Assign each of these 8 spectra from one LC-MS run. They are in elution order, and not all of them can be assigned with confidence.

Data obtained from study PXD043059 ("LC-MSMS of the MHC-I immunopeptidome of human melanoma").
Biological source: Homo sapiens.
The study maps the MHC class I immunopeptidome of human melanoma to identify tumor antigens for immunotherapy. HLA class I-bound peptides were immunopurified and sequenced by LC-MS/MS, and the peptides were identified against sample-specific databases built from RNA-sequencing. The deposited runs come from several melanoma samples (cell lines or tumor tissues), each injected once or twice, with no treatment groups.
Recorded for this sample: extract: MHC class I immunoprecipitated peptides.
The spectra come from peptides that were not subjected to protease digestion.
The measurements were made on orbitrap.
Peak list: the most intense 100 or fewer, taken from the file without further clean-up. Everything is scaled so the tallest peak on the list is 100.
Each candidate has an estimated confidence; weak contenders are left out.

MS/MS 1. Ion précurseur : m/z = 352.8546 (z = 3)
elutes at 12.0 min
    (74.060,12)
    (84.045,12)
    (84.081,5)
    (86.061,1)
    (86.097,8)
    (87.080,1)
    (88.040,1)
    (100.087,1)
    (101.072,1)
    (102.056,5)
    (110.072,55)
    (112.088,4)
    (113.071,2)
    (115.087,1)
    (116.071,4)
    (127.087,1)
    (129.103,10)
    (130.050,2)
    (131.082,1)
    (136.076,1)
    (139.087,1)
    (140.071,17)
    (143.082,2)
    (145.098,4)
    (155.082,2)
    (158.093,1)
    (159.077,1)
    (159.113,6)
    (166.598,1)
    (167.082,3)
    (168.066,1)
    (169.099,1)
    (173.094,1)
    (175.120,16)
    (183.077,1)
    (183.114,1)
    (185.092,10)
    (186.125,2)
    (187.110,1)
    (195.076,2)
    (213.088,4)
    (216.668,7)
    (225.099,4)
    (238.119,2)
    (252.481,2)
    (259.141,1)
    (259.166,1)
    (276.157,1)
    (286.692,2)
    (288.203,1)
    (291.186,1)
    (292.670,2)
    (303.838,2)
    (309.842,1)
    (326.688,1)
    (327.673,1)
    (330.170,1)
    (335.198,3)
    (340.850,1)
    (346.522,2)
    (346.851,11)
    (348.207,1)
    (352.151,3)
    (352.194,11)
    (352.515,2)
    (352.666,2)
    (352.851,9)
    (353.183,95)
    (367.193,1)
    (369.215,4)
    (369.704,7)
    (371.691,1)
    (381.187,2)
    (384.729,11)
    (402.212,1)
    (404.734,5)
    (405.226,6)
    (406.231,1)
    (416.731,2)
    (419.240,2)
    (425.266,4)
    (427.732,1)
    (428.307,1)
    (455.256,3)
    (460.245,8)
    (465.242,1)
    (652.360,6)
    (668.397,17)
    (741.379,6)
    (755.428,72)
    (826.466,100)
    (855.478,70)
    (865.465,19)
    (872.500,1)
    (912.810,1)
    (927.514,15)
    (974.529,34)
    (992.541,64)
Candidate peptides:
1) ETASSRHLR (confidence 90%)
Monoisotopic mass: 1055.5472 Da
Intensity explained: 45%
What each peak is: 175.12 y1, 288.20 y2, 425.27 y3, 291.19 y4++, 668.40 y5, 755.43 y6, 252.48 y6+++, 826.47 y7, 927.51 y8, 309.84 y8+++, 158.09 y1-NH3, 369.22 y6-H2O++, 369.70 y6-NH3++, 404.73 y7-H2O++, 405.23 y7-NH3++, 455.26 y8-H2O++, 213.09 b2-H2O, 102.06 a1, 346.85 p-H2O+++, 131.08 int. AS-CO, 145.10 int. TA-CO, 155.08 int. TA-H2O, 159.08 int. AS, 173.09 int. TA, 402.21 int. ASSR, 74.06 imm(T), 84.05 imm(E-H2O), 86.10 imm(L/I), 110.07 imm(H), 112.09 imm(R-NH3)

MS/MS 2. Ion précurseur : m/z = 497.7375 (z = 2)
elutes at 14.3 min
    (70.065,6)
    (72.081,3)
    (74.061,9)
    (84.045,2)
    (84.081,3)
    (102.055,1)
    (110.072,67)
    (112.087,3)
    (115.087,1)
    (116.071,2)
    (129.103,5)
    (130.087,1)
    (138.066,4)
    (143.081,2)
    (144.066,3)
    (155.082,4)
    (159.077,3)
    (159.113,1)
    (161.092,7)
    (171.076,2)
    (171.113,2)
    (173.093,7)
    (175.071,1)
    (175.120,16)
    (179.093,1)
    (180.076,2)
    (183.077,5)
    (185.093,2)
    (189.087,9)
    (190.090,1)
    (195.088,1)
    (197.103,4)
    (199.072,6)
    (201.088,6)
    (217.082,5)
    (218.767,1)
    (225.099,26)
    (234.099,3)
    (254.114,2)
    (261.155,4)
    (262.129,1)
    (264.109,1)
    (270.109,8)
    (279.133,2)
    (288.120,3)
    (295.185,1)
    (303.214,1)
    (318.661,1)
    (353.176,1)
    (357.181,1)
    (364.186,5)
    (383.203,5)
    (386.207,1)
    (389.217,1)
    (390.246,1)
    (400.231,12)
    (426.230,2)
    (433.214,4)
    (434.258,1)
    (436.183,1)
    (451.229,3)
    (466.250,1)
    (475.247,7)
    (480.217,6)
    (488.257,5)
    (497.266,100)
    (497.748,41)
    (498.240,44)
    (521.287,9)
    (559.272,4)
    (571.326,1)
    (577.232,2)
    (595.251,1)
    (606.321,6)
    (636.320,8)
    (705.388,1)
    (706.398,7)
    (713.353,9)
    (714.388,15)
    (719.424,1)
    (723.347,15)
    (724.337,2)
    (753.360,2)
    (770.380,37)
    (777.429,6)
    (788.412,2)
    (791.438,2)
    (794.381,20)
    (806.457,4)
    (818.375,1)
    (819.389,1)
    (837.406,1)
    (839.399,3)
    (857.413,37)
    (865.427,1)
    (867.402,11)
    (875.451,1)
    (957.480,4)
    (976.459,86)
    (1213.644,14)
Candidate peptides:
1) EAASDSMKR (confidence 98%)
Monoisotopic mass: 993.4549 Da
Intensity explained: 13%
What each peak is: 175.12 y1, 303.21 y2, 434.26 y3, 521.29 y4, 636.32 y5, 318.66 y5++, 723.35 y6, 794.38 y7, 865.43 y8, 433.21 y8++, 201.09 b2, 353.18 y6-H2O++, 183.08 b2-H2O, 254.11 b3-H2O, 102.06 a1, 173.09 a2, 84.05 imm(E-H2O), 84.08 imm(K-NH3), 112.09 imm(R-NH3)
Apparently also in the isolation window: DTAVTDSKR (2+, m/z 496.75): 217.08 b2, 288.12 b3, 390.25 y3, 606.32 y5, 705.39 y6

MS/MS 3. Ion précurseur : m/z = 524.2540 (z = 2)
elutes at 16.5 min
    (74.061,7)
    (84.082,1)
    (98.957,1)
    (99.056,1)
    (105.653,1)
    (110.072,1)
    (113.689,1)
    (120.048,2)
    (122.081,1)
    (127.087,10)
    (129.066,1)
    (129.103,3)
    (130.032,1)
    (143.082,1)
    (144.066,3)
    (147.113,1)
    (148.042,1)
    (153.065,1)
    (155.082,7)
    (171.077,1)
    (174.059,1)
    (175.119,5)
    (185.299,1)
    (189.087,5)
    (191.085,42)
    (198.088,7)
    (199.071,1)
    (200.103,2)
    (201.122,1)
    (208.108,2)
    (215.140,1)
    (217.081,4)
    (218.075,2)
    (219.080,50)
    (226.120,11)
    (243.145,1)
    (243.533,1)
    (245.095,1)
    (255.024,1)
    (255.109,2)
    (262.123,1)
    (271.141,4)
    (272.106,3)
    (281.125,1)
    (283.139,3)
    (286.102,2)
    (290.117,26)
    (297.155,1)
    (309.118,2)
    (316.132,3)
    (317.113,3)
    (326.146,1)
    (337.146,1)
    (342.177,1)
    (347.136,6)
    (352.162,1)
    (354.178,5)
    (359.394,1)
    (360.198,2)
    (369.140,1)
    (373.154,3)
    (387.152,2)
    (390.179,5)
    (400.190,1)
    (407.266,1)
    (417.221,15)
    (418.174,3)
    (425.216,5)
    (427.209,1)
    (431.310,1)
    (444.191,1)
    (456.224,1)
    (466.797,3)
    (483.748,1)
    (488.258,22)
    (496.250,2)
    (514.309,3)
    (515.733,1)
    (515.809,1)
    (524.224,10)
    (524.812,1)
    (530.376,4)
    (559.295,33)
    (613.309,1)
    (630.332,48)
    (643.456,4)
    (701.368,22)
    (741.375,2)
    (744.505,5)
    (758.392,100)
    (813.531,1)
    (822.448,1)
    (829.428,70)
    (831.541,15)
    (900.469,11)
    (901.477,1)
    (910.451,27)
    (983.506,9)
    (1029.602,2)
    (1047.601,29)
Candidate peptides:
1) M(+15.99)AAAGAGGAGAAR (confidence 35%)
2) M(+15.99)AAAAGGGAGAAR (confidence 20%)
These differ by one swap of neighbours.
What each peak is for the first candidate: 175.12 y1, 559.30 y7, 630.33 y8, 758.39 y10, 829.43 y11, 900.47 y12, 219.08 b2, 290.12 b3, 418.17 b5, 613.31 y8-NH3, 155.08 b2-CH4SO, 226.12 b3-CH4SO, 272.11 b3-H2O, 297.16 b4-CH4SO, 354.18 b5-CH4SO, 425.22 b6-CH4SO, 120.05 a1, 191.09 a2, 262.12 a3, 390.18 a5, 129.07 int. AG, 143.08 int. AA, 200.10 int. AAG, 271.14 int. AAAG, 901.48 y12 13C
Apparently also in the isolation window: DTSTIVRKK (2+, m/z 524.31): 147.11 y1, 217.08 b2, 431.31 y3, 530.38 y4, 744.51 y6, 831.54 y7

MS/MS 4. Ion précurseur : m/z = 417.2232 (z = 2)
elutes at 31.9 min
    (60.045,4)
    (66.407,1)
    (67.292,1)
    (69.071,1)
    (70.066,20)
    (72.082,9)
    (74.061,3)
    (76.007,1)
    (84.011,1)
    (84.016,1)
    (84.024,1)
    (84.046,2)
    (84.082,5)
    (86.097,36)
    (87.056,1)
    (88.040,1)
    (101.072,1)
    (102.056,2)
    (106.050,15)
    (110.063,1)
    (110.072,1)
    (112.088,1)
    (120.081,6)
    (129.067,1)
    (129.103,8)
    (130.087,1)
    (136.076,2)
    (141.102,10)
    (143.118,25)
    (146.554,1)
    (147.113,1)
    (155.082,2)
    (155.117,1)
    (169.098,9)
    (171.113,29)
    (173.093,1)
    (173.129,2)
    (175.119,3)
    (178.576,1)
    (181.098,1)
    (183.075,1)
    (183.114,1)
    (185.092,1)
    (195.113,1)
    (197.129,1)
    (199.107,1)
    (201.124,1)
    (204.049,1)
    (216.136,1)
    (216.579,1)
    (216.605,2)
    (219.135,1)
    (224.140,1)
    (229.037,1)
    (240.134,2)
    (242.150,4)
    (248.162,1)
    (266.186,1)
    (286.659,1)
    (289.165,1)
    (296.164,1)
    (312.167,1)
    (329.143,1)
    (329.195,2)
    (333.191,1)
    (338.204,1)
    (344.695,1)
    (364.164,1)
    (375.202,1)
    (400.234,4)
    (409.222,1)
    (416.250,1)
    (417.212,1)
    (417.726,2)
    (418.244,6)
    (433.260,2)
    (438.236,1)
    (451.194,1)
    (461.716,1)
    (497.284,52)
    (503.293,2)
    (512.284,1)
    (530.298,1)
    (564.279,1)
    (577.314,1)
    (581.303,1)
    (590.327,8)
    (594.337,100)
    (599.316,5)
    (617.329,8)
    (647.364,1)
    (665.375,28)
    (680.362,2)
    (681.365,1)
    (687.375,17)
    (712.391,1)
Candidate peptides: unknown

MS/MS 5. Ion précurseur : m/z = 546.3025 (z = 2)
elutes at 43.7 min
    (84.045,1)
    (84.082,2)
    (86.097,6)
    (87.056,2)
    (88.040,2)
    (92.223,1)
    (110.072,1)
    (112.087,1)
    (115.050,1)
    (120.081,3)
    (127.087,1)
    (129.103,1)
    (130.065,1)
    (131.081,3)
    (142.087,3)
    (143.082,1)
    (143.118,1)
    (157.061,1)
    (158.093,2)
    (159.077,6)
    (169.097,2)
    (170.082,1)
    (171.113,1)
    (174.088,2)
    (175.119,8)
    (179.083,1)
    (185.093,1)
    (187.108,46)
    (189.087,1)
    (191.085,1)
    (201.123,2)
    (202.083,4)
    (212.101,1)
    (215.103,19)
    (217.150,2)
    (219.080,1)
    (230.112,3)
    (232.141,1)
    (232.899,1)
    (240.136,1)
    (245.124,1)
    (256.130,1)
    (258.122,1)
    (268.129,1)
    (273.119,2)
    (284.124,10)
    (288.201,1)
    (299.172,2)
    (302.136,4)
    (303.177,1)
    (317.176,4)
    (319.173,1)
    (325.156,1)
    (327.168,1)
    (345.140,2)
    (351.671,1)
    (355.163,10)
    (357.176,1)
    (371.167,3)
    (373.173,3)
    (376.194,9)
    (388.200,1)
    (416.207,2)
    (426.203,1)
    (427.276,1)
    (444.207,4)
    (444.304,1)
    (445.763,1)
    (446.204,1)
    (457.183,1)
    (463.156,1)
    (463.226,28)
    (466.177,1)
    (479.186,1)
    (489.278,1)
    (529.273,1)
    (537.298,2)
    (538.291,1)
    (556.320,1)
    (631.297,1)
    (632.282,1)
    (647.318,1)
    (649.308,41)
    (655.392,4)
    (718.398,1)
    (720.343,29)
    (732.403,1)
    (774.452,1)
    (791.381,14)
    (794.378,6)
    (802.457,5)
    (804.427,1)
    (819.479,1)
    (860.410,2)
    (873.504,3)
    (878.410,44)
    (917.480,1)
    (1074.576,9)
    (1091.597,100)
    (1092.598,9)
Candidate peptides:
1) NSAFVERLR (confidence 75%)
What each peak is: 175.12 y1, 288.20 y2, 444.30 y3, 819.48 y6, 445.76 y7++, 489.28 y8++, 202.08 b2, 273.12 b3, 917.48 b8, 158.09 y1-NH3, 427.28 y3-NH3, 556.32 y4-NH3, 655.39 y5-NH3, 802.46 y6-NH3, 87.06 a1, 174.09 a2, 245.12 a3, 537.30 p-H2O++, 1091.60 p, 84.05 imm(E-H2O), 86.10 imm(L/I), 112.09 imm(R-NH3), 120.08 imm(F), 1092.60 p 13C
Apparently also in the isolation window: DVSAAWSGSGR (2+, m/z 546.76): 215.10 b2, 232.14 y2, 302.14 b3, 319.17 y3, 373.17 b4, 376.19 y4, 444.21 b5, 463.23 y5, 649.31 y6, 720.34 y7, 791.38 y8, 878.41 y9

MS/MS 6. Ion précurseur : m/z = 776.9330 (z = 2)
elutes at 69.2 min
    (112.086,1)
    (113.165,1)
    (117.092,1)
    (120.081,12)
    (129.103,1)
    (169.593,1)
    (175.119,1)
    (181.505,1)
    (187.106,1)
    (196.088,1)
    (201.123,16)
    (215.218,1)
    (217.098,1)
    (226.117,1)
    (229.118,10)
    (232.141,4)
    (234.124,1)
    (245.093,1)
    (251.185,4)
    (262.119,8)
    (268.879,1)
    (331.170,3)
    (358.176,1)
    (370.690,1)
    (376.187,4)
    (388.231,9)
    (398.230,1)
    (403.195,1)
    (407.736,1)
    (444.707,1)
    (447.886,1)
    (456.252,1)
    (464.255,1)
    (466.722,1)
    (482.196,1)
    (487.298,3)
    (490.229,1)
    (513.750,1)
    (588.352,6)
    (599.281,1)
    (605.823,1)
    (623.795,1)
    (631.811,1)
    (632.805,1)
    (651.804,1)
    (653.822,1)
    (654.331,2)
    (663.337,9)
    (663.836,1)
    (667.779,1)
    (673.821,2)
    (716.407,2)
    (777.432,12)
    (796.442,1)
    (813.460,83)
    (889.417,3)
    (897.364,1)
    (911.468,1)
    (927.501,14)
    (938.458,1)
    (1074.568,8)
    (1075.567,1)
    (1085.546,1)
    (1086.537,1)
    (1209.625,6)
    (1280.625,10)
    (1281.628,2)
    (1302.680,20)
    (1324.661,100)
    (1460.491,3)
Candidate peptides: no confident match

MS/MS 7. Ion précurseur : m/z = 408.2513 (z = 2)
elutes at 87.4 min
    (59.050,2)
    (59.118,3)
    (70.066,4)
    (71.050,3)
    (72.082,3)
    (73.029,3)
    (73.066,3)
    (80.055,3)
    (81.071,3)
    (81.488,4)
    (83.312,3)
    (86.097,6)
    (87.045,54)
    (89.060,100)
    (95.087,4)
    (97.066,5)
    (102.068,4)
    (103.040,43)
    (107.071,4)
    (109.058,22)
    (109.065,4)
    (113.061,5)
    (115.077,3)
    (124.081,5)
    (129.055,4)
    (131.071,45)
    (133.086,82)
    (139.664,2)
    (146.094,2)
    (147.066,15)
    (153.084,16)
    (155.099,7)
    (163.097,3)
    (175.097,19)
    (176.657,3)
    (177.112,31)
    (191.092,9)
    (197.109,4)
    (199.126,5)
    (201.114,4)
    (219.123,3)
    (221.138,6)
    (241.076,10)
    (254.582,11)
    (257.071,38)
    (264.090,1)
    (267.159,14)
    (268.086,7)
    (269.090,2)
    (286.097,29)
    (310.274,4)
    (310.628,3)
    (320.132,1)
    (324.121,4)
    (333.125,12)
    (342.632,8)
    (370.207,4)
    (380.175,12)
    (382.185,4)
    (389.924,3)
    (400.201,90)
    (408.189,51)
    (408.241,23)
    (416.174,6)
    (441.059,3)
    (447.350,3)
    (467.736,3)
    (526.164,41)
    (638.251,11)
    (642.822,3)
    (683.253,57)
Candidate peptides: no confident match

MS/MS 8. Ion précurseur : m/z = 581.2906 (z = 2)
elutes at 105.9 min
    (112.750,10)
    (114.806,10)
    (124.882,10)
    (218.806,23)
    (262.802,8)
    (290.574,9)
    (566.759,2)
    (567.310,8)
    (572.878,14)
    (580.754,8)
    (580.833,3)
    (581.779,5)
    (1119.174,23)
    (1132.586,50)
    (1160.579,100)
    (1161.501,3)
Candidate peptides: none found